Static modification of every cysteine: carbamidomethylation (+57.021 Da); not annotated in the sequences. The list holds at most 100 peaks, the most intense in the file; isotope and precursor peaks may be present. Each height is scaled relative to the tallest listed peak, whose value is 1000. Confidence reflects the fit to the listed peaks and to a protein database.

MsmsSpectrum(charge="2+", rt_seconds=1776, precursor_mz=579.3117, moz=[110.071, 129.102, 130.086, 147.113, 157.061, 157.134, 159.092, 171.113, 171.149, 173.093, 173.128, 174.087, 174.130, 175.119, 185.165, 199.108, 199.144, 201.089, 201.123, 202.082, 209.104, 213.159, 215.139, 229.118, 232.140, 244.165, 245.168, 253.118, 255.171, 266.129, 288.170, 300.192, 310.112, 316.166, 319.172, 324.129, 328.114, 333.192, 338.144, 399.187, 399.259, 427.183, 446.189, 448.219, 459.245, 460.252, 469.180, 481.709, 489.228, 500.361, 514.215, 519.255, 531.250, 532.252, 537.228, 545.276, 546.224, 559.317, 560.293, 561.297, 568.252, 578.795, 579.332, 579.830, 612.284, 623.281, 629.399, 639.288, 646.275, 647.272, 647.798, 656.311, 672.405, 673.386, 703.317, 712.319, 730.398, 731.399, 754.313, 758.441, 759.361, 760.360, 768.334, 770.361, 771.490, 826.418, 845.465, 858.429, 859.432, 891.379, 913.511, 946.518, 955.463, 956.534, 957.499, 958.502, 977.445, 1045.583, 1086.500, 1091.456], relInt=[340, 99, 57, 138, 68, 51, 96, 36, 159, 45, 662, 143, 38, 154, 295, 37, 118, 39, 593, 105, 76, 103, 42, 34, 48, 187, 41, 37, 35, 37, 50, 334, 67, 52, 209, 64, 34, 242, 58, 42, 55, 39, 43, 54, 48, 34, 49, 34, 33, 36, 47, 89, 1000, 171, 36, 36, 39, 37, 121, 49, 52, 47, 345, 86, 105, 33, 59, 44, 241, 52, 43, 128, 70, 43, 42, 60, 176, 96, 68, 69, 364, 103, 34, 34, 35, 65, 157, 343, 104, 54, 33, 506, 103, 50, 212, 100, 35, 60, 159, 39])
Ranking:
* SIVVIDPDSGR (prob. 99%)
Modifications: none | Precursor error: +0.0 ppm | Share of listed intensity explained: 42% | Backbone bonds with an ion: 8 of 10 | Protein: Periplakin (PPL, F1N2K8) | Protein's organism: Bos taurus | Order not shown by the fragments: S1-I2, P7-D8
Assigned peaks: 173.128 a2; 174.130 a2 iso1; 175.119 y1; 201.123 b2; 232.140 y2; 266.129 y5^2+; 300.192 b3; 319.172 y3; 328.114 DPD internal; 399.259 b4; 531.250 y5; 532.252 y5 iso1; 646.275 y6; 759.361 y7; 760.360 y7 iso1; 858.429 y8; 859.432 y8 iso1; 957.499 y9; 958.502 y9 iso1
Another precursor seems to contribute: NSIEAHMEAVHADWK, charge 3, m/z 579.94; its peaks: 147.113 y1; 202.082 b2; 333.192 y2; 448.219 y3; 519.255 y4; 656.311 y5; 826.418 y7; 955.463 y8; 1086.500 y9

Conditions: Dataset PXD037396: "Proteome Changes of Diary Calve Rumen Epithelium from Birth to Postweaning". Species of origin: Bos taurus. The sample: strain: Holstein; material: rumen epithelium. The protease used was trypsin. The spectra come from Q Exactive HF, and fragmentation was by HCD.